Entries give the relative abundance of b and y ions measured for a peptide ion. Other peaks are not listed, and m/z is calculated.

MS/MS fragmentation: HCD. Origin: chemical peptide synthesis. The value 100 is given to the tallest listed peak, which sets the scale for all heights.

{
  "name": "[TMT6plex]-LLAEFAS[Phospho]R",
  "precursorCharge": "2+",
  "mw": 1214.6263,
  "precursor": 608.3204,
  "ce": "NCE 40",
  "mz_array": [175.1190, 343.2543, 456.3383, 527.3754, 656.4180, 803.4865, 874.5236],
  "intensity_array": [31.0, 72.0, 42.0, 42.0, 100.0, 33.0, 7.0],
  "ann": ["y1", "b1", "b2", "b3", "b4", "b5", "b6"]
}

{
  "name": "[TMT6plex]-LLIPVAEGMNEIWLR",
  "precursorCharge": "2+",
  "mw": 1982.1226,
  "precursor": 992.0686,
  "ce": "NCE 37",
  "mz_array": [175.1190, 288.2030, 343.2543, 456.3383, 474.2823, 569.4224, 587.3664, 716.4090, 765.5436, 830.4519, 836.5807, 965.6233, 1018.5139, 1022.6448, 1147.5564, 1153.6852, 1218.5936, 1317.6620, 1414.7147, 1509.8549, 1527.7988, 1640.8829],
  "intensity_array": [10.0, 2.0, 59.0, 100.0, 4.0, 46.0, 8.0, 2.0, 4.0, 2.0, 3.0, 2.0, 12.0, 2.0, 3.0, 1.0, 6.0, 3.0, 64.0, 1.0, 9.0, 7.0],
  "ann": ["y1", "y2", "b1", "b2", "y3", "b3", "y4", "y5", "b5", "y6", "b6", "b7", "y8", "b8", "y9", "b9", "y10", "y11", "y12", "b12", "y13", "y14"]
}

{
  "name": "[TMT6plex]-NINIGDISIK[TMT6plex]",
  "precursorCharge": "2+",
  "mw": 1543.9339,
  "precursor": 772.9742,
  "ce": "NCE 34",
  "mz_array": [344.2131, 376.2757, 457.2972, 489.3598, 571.3401, 576.3918, 684.4242, 689.4759, 741.4457, 804.5028, 856.4726, 861.5243, 969.5566, 974.6083, 1056.5887, 1088.6512, 1169.6727, 1201.7354],
  "intensity_array": [68.6, 77.1, 45.7, 22.9, 68.6, 48.6, 42.8, 77.1, 11.4, 8.6, 100.0, 71.4, 25.7, 25.7, 25.7, 48.6, 17.1, 20.0],
  "ann": ["b1", "y1", "b2", "y2", "b3", "y3", "b4", "y4", "b5", "y5", "b6", "y6", "b7", "y7", "b8", "y8", "b9", "y9"]
}

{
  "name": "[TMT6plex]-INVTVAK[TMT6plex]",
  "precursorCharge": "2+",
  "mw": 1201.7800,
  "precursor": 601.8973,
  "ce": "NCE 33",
  "mz_array": [343.2543, 376.2757, 447.3128, 457.2972, 546.3813, 556.3656, 647.4290, 657.4133, 746.4974, 756.4817, 827.5188, 860.5403],
  "intensity_array": [100.0, 55.0, 70.0, 68.0, 37.0, 54.0, 85.0, 44.0, 24.0, 36.0, 20.0, 80.0],
  "ann": ["b1", "y1", "y2", "b2", "y3", "b3", "y4", "b4", "y5", "b5", "b6", "y6"]
}

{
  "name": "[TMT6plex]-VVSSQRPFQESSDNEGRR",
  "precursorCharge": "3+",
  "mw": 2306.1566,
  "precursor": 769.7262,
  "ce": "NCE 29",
  "mz_array": [175.1190, 316.1672, 329.2386, 388.2415, 428.3070, 443.7690, 460.7127, 515.3391, 565.8296, 602.3711, 629.8589, 631.3270, 694.3802, 711.3239, 730.4297, 737.8962, 838.9257, 886.5308, 895.9471, 920.4180, 940.4357, 960.4684, 988.9792, 989.9699, 1067.0298, 1421.6404, 1676.8441],
  "intensity_array": [100.0, 7.0, 17.5, 8.8, 7.0, 17.5, 1.8, 3.5, 3.5, 3.5, 1.8, 15.8, 8.8, 5.3, 3.5, 12.3, 52.6, 3.5, 8.8, 3.5, 3.5, 21.1, 7.0, 8.8, 89.5, 3.5, 5.3],
  "ann": ["y1", "y5^2+", "b1", "y3", "b2", "b6^2+", "y8^2+", "b3", "b8^2+", "b4", "b9^2+", "y5", "b10^2+", "y12^2+", "b5", "b11^2+", "b13^2+", "b6", "b14^2+", "y8", "y16^2+", "b15^2+", "b16^2+", "y17^2+", "b17^2+", "y12", "b13"]
}

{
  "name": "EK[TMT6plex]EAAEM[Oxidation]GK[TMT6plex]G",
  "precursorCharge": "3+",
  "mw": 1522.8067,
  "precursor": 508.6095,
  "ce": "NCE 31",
  "mz_array": [308.6788, 319.1807, 344.1974, 379.7159, 383.7020, 419.2205, 433.2972, 444.2372, 490.3187, 616.3503, 637.3541, 687.3875, 758.4246, 766.3967, 837.4338, 887.4672],
  "intensity_array": [14.0, 24.0, 9.0, 11.0, 12.0, 5.0, 10.0, 10.0, 100.0, 26.0, 37.0, 27.0, 29.0, 19.0, 11.0, 14.0],
  "ann": ["b3^2+", "y4^2+", "b4^2+", "b5^2+", "y5^2+", "y6^2+", "y2", "b6^2+", "y3", "b3", "y4", "b4", "b5", "y5", "y6", "b6"]
}

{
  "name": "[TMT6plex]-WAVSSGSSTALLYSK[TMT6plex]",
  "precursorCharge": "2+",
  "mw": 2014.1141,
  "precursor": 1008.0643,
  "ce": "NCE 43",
  "mz_array": [376.2757, 416.2495, 463.3078, 487.2866, 586.3550, 626.3711, 673.3871, 739.4551, 760.4191, 817.4406, 852.5392, 904.4726, 991.5046, 1092.5522, 1163.5895, 1276.6735],
  "intensity_array": [35.0, 100.0, 47.0, 97.0, 50.0, 31.0, 19.0, 20.0, 8.0, 15.0, 15.0, 11.0, 8.0, 11.0, 13.0, 8.0],
  "ann": ["y1", "b1", "y2", "b2", "b3", "y3", "b4", "y4", "b5", "b6", "y5", "b7", "b8", "b9", "b10", "b11"]
}